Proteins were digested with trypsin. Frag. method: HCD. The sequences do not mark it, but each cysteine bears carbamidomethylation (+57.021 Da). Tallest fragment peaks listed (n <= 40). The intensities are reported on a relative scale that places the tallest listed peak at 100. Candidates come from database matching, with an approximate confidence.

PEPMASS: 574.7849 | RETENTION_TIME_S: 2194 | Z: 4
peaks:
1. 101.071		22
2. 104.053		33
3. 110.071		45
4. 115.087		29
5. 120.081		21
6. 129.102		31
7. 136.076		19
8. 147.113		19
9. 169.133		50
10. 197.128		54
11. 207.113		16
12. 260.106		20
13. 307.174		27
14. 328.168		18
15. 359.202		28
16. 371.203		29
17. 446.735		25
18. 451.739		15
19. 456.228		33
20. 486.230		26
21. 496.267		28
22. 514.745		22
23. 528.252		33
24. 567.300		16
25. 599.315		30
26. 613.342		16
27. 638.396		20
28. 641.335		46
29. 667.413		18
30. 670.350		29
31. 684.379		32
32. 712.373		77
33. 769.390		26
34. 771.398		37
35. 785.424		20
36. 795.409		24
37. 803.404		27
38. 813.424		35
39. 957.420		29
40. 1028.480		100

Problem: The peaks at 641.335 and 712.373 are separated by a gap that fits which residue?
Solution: For a gap of 71.038, the match is alanine (A), with residue mass 71.037.

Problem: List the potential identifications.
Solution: AANRDLATPVMQPCTALDSHK
Estimated confidence: high

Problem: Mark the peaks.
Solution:
147.113	y1
371.203	y3
486.230	y4
599.315	y5
670.350	y6
771.398	y7
1028.480	y9
514.745	y9++
528.252	b5
641.335	b6
712.373	b7
813.424	b8
129.102	y1-H2O
795.409	b8-H2O
446.735	b9-H2O++
496.267	b10-H2O++
115.087	a2
613.342	a6
684.379	a7
785.424	a8
169.133	int PV-CO
197.128	int PV
260.106	int MQ
328.168	int PVM
456.228	int PVMQ
101.071	imm Q
104.053	imm M
110.071	imm H

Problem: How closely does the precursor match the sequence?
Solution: From the calculated m/z, 574.7848, an error of +0.2 ppm follows.

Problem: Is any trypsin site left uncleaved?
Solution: The number of missed sites is 1: after R4.